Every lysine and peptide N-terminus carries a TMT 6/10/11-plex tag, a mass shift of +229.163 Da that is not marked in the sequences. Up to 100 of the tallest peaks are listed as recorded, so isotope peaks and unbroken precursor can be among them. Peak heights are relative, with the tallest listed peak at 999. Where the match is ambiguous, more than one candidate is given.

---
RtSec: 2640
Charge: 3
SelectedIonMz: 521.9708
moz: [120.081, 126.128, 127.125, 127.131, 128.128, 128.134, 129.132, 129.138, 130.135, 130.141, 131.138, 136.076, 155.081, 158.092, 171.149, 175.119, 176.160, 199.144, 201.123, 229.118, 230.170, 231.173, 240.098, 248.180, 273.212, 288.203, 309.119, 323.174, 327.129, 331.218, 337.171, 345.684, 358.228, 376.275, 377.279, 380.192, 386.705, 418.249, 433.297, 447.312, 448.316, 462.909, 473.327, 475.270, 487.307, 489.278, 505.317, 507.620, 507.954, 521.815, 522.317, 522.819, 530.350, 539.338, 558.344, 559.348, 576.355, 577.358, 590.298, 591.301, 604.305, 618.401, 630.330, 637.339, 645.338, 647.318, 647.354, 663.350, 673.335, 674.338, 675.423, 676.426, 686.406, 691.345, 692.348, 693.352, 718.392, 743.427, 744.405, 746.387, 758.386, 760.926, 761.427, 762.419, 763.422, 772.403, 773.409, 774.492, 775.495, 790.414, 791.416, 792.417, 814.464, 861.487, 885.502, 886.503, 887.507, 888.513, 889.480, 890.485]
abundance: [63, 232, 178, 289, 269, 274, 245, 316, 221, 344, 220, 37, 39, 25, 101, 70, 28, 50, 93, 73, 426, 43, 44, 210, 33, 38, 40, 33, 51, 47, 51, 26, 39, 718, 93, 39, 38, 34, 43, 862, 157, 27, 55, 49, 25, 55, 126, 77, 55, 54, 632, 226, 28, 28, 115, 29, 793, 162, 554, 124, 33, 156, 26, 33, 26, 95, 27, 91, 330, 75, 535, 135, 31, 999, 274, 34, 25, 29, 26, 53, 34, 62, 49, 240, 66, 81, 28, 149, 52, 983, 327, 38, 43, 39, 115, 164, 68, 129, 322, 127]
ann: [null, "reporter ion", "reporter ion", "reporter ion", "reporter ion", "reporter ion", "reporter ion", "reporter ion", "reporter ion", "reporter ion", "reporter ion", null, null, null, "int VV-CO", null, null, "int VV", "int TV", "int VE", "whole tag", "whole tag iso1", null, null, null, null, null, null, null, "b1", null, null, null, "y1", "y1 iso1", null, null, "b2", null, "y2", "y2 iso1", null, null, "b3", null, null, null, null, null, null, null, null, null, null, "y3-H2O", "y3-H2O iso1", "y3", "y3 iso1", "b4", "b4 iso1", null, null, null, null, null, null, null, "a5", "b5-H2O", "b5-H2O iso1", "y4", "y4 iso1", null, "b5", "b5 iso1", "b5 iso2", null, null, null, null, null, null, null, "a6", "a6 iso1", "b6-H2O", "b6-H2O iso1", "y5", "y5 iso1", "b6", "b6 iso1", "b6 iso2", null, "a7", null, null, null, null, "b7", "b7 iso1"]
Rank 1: TSGDTVVVEAK, 99%
Modified residues: only the fixed ones | Chemical formula: C62[13C]8H120N14[15N]2O23 | Error: -1.0 ppm | Explained intensity: 77% | Taxon: Drosophila melanogaster

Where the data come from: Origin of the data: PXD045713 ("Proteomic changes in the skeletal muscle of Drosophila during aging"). Species of origin: Drosophila melanogaster. Experimental condition: run type: fraction series; strain: w1118; material: thorax (skeletal muscle), male; mixed conditions: age 1 week and 8 weeks; fraction: 7. Proteins were subjected to digestion with trypsin. MS instrument: Orbitrap Fusion | fragmentation: HCD.